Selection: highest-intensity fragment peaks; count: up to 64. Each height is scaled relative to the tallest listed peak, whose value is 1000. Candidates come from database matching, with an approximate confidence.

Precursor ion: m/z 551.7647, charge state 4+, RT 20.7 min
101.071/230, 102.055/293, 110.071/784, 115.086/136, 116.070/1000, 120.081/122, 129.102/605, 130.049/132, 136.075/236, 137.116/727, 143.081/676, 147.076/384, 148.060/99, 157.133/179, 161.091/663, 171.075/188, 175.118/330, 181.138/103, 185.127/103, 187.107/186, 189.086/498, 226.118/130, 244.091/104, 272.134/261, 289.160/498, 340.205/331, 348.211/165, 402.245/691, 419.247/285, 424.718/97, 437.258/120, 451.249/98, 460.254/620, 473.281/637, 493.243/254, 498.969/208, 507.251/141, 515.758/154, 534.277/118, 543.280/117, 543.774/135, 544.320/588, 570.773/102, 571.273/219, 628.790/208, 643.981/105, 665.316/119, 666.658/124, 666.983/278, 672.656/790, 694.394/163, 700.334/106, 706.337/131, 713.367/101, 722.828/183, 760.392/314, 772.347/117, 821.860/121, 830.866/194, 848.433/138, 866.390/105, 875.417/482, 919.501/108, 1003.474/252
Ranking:
* STSQVRQNYHQDSEAAINR - almost certain
Precursor mass error: -3.1 ppm | Bonds covered: 11 of 18 | Protein: Ferritin heavy chain (FTH1, P02794) | Location: 5-23 | Taxon: Homo sapiens | Residues the ladder does not order: S3-Y9, S13-E14
Fragment ions: 672.656 -> y17+++, 110.071 -> imm. H, 402.245 -> y3, 143.081 -> int AA, 161.091 -> a2, 473.281 -> y4, 544.320 -> y5, 189.086 -> b2, 289.160 -> y2, 875.417 -> y8, 175.118 -> y1, 760.392 -> y7, 102.055 -> imm. E, 272.134 -> y2-NH3, 1003.474 -> y9, 136.075 -> imm. Y, 101.071 -> imm. Q, 830.866 -> b14++, 171.075 -> b2-H2O, 722.828 -> b12++, 157.133 -> int AI-CO, 115.086 -> int AA-CO, 706.337 -> y18+++, 821.860 -> b14-H2O++, 665.316 -> b11++, 866.390 -> b15++, 244.091 -> int QD, 185.127 -> int AI, 570.773 -> y10++

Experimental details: Sample organism: Homo sapiens. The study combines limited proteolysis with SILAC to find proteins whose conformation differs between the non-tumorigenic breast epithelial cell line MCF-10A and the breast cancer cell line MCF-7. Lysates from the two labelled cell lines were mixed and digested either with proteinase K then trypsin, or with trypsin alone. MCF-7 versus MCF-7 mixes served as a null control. Precursors were fragmented using HCD.